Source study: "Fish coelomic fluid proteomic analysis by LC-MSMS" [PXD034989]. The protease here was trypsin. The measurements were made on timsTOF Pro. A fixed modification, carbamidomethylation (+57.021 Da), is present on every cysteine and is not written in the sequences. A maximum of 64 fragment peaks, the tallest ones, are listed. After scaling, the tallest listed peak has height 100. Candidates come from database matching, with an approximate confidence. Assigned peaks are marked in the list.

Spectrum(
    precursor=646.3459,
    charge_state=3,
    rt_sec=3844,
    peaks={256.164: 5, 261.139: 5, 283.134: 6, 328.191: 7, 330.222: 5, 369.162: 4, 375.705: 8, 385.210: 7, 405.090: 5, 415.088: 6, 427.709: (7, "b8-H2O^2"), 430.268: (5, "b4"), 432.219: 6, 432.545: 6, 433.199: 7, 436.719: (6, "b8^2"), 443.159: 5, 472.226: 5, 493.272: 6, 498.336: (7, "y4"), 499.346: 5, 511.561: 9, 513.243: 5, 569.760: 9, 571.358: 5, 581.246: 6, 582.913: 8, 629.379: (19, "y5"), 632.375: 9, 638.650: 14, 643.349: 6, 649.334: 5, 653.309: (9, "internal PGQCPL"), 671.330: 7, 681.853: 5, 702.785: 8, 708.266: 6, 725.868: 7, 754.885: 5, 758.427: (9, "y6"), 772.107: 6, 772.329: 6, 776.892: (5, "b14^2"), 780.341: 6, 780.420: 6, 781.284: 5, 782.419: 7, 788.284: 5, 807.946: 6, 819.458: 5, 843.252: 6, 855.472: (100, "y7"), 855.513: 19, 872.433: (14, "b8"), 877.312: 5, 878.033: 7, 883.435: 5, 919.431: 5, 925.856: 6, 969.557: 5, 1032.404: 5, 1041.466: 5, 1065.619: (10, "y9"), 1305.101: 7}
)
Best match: TTVKPGQCPLPEMIPLR (0.90)
Molecular formula: C85H145N23O24S2
Precursor mass error: -6.0 ppm
Explained intensity: 36%
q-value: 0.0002
Source protein: Fibroin heavy chain-like isoform X1 (LOC113085478, A0A6P6NR88)